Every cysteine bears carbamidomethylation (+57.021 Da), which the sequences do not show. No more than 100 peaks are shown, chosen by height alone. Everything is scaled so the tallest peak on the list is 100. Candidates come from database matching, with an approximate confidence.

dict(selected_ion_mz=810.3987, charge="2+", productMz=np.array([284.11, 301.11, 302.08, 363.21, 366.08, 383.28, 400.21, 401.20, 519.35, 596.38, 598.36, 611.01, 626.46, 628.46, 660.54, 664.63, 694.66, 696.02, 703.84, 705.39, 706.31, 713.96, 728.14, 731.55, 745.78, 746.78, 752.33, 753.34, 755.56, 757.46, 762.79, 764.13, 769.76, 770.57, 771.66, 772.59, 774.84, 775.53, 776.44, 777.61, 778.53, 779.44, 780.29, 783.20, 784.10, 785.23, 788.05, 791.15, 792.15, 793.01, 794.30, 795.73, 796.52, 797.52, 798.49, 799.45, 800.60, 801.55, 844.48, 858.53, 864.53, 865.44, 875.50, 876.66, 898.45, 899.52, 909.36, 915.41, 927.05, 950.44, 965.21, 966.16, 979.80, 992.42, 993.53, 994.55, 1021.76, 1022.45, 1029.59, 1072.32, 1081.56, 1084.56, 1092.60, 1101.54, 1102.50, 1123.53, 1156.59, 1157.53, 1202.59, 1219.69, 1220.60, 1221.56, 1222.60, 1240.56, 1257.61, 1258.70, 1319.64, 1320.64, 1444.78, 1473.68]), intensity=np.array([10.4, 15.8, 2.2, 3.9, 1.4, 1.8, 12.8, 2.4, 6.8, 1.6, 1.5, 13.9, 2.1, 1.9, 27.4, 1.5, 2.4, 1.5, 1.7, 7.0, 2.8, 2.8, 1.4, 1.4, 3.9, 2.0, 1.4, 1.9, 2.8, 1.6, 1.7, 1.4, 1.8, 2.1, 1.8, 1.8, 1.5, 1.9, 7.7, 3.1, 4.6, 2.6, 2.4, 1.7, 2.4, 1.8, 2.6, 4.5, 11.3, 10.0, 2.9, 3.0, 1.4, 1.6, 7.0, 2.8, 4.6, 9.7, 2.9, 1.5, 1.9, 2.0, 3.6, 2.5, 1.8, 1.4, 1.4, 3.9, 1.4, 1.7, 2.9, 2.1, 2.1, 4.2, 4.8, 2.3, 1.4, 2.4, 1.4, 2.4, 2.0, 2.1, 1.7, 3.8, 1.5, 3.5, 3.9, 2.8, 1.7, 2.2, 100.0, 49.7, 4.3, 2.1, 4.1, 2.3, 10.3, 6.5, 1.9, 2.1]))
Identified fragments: 363.21 = y3 | 519.35 = y5 | 705.39 = y6 | 776.44 = y7 | 875.50 = y8 | 1022.45 = y9 | 1123.53 = y10 | 1220.60 = y11 | 611.01 = y11²⁺ | 1319.64 = y12 | 660.54 = y12²⁺ | 301.11 = b2 | 400.21 = b3 | 844.48 = b7 | 915.41 = b8 | 1101.54 = b9 | 1257.61 = b11 | 1473.68 = b13 | 284.11 = b2-NH3 | 1084.56 = b9-NH3 | 1240.56 = b11-NH3 | 801.55 = precursor-H2O²⁺ | 401.20 = b3 isotope | 706.31 = y6 isotope | 777.61 = y7 isotope | 876.66 = y8 isotope | 1102.50 = b9 isotope | 1221.56 = y11 isotope | 1258.70 = b11 isotope | 1320.64 = y12 isotope
Proposed sequence: WNVPTM[+15.9949]VAWGVTDK
Probability correct: 0.99
Other candidates: none close
Mods: oxidation on M6
Chemical formula: C74H110N18O21S
Explained intensity: 65%
Bonds covered: 10 of 13
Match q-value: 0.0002
Taxon: Ceratopteris richardii
Observed mass: 1618.783 Da
Residues whose order the peaks leave open: W1-N2, G10-V11, T12-D13

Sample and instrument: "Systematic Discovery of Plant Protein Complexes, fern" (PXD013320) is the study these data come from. Sample origin: Ceratopteris richardii. Native protein complexes of fern (Ceratopteris richardii) frond extract were separated by size exclusion chromatography to profile co-fractionating proteins. Runs are consecutive fractions of a single separation, with no treatment comparison. Experimental condition: run type: fraction series; material: frond extract; extract: native extract, size exclusion chromatography. Protease used: trypsin. The spectra were recorded on Orbitrap Fusion. Fragment masses are of low resolution, good to about 0.5 m/z.